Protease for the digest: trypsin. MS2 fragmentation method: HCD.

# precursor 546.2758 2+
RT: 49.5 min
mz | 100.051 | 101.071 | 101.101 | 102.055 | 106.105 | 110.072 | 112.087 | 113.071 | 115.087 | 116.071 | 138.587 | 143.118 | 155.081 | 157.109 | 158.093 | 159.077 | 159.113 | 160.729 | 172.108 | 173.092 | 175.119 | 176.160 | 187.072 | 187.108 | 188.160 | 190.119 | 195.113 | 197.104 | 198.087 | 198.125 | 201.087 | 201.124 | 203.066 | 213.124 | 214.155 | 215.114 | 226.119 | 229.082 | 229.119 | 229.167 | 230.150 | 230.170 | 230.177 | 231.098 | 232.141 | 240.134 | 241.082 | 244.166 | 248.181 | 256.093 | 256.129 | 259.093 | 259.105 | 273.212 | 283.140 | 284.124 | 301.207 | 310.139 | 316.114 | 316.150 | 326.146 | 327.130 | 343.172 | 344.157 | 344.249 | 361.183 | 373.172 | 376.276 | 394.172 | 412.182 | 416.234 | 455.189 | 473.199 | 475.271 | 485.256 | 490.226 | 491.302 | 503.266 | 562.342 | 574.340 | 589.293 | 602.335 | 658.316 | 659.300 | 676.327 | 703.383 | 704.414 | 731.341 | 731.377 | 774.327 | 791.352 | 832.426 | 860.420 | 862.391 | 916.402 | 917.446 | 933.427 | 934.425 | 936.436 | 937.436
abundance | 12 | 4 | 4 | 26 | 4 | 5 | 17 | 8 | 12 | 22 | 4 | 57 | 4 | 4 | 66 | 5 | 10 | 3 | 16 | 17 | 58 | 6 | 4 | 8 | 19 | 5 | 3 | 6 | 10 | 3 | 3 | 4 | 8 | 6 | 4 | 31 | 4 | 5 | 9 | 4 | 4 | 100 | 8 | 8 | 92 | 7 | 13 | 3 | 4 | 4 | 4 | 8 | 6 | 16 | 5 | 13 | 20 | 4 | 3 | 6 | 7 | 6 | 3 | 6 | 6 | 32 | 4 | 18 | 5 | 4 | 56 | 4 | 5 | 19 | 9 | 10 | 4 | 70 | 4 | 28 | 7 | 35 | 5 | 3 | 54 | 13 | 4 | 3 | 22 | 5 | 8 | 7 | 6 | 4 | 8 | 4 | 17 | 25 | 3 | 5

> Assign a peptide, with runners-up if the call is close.
[TMT6plex]-ADSVEEGR, probability 0.90

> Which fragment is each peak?
230.170 is cleaved tag | 232.141 is y2 | 503.266 is b3 | 158.093 is y1-NH3 | 175.119 is y1 | 416.234 is b2 | 676.327 is y6 | 602.335 is b4 | 361.183 is y3 | 215.114 is y2-NH3 | 574.340 is a4 | 102.055 is E immonium | 731.377 is b5 | 301.207 is b1 | 475.271 is a3 | 112.087 is R-NH3 immonium | 273.212 is a1 | 703.383 is a5 | 241.082 is int(EE-H2O) | 490.226 is y4 | 159.113 is int(SV-CO) | 229.119 is int(VE) | 485.256 is b3-H2O | 187.108 is int(SV) | 231.098 is int(EE-CO) | 791.352 is y7 | 259.093 is int(EE) | 203.066 is int(DS) | 589.293 is y5 | 832.426 is a6 | 316.150 is int(SVE) | 344.157 is y3-NH3 | 860.420 is b6 | 159.077 is int(EG-CO) | 658.316 is y6-H2O | 774.327 is y7-NH3 | 473.199 is y4-NH3 | 187.072 is int(EG) | 201.124 is int(VE-CO) | 917.446 is b7 | 157.109 is y1-H2O | 343.172 is y3-H2O | 316.114 is int(EEG) | 659.300 is y6-NH3

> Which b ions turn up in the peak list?
b1, b2, b3, b4, b5, b6 and b7.

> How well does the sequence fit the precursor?
Calculated m/z 546.2802 implies an error of -8.0 ppm.